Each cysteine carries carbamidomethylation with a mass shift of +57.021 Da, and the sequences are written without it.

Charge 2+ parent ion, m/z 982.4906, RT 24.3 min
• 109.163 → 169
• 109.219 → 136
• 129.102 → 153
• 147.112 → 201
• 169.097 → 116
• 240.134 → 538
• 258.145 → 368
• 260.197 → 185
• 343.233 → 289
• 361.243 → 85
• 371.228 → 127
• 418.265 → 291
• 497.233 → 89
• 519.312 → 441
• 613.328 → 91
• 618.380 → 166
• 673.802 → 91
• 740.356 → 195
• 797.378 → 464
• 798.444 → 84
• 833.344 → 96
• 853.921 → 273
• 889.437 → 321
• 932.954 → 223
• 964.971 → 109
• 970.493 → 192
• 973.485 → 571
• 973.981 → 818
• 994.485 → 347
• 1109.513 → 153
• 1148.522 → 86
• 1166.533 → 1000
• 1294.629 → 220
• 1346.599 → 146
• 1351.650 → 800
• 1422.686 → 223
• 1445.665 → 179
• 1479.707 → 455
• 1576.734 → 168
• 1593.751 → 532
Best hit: VSAINGAGKGDSCEVTGTIK - 0.99
Formula: C80H138N24O31S
Monoisotopic mass: 1962.9681 Da
Matched intensity: 95%
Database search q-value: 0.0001
From protein: Titin (TTN, Q8WZ42)
Position in protein: 29255-29274
Taxon: Homo sapiens
Identified fragments: 129.102 is y1-H2O | 147.112 is y1 | 169.097 is b2-H2O | 240.134 is b3-H2O | 258.145 is b3 | 260.197 is y2 | 343.233 is y3-H2O | 361.243 is y3 | 371.228 is b4 | 418.265 is y4 | 519.312 is y5 | 613.328 is b7 | 618.380 is y6 | 673.802 is b14 2+ | 740.356 is y15 2+ | 797.378 is y16 2+ | 798.444 is b9 | 853.921 is y17 2+ | 889.437 is y18 2+ | 932.954 is y19 2+ | 970.493 is b11 | 973.485 is p-H2O 2+ | 973.981 is p-NH3 2+ | 994.485 is y9 | 1109.513 is y10 | 1148.522 is y11-H2O | 1166.533 is y11 | 1294.629 is y12 | 1346.599 is b14 | 1351.650 is y13 | 1422.686 is y14 | 1445.665 is b15 | 1479.707 is y15 | 1576.734 is y16-NH3 | 1593.751 is y16

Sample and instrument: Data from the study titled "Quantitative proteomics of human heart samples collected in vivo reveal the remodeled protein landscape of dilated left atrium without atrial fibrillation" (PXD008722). The specimen is from Homo sapiens. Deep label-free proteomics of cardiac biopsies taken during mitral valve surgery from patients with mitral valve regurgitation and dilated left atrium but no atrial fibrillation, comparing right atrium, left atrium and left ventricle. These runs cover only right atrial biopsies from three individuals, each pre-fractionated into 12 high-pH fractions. Sample conditions: material: right atrium biopsy; clinical group: mitral valve regurgitation; fraction: 3. Proteins were subjected to digestion with trypsin. The peptide ions were fragmented by HCD; the mass spectrometer was Q Exactive.